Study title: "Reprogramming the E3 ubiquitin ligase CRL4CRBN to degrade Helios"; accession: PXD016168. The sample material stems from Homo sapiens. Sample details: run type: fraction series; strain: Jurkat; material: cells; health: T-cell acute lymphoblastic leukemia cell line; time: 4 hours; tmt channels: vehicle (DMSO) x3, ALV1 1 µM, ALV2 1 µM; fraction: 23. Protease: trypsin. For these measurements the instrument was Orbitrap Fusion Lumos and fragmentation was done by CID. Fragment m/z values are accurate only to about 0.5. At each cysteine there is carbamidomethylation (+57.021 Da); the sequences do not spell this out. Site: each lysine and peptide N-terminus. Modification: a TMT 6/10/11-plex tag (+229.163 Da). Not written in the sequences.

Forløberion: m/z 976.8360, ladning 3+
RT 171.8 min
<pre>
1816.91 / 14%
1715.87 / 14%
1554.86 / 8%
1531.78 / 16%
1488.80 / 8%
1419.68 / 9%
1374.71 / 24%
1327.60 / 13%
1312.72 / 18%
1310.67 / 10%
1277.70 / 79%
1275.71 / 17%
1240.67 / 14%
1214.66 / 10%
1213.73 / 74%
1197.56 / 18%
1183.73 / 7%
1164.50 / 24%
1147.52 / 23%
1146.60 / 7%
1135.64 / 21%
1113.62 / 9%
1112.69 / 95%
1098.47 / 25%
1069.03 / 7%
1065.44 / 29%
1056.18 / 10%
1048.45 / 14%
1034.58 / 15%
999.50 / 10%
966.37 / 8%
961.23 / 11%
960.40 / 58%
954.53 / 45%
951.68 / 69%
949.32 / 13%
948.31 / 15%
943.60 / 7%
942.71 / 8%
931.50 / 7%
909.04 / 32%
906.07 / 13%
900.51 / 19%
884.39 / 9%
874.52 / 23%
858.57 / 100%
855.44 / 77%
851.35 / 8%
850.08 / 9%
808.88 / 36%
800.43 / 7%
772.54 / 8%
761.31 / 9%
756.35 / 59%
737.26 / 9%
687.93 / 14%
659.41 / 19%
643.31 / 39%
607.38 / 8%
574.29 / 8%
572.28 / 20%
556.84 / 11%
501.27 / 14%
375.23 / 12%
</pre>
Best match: GEDTEICLQVNQVTPDQLGNISLR (confidence 99%)
Mods: only the fixed ones
Backbone bonds with an ion: 15 of 23
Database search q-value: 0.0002
Protein's organism: Homo sapiens
Peak labels: 375.23 [y3]; 659.41 [y6]; 772.54 [y7]; 900.51 [y8]; 1112.69 [y10]; 556.84 [y10 2+]; 1213.73 [y11]; 607.38 [y11 2+]; 1312.72 [y12]; 1554.86 [y14]; 948.31 [y17 2+]; 761.31 [b5]; 874.52 [b6]; 1034.58 [b7]; 1147.52 [b8]; 574.29 [b8 2+]; 1275.71 [b9]; 1374.71 [b10]; 687.93 [b10 2+]; 1488.80 [b11]; 808.88 [b12 2+]; 1715.87 [b13]; 858.57 [b13 2+]; 1816.91 [b14]; 909.04 [b14 2+]; 1135.64 [b18 2+]; 1164.50 [b19 2+]; 1277.70 [b21 2+]; 1113.62 [y10 isotope]; 1214.66 [y11 isotope]